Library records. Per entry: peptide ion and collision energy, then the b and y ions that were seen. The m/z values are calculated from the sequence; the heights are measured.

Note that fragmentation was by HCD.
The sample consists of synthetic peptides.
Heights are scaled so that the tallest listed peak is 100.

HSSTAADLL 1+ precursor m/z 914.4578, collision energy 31
225.098 [70] (b2)
312.130 [16] (b3)
413.178 [15] (b4)
484.215 [39] (b5)
555.252 [39] (b6)
670.279 [100] (b7)
783.363 [58] (b8)

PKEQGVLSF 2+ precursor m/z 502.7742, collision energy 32
166.086 [100] (y1)
226.155 [17] (b2)
253.118 [77] (y2)
320.177 [1] (b6(2+))
355.198 [6] (b3)
366.202 [4] (y3)
420.235 [5] (b8(2+))
483.256 [4] (b4)
540.278 [4] (b5)
639.346 [36] (b6)
752.430 [30] (b7)
839.462 [14] (b8)
907.488 [2] (y8)

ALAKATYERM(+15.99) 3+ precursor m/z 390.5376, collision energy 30
166.053 [7] (y1)
185.128 [26] (b2)
256.166 [2] (b3)
307.634 [2] (y4(2+))
322.154 [13] (y2)
358.158 [2] (y5(2+))
384.261 [9] (b4)
451.197 [29] (y3)
455.298 [3] (b5)
457.724 [37] (y7(2+))
493.242 [40] (y8(2+))
549.784 [13] (y9(2+))
556.345 [5] (b6)
614.260 [28] (y4)
715.308 [50] (y5)
786.345 [100] (y6)
914.440 [6] (y7)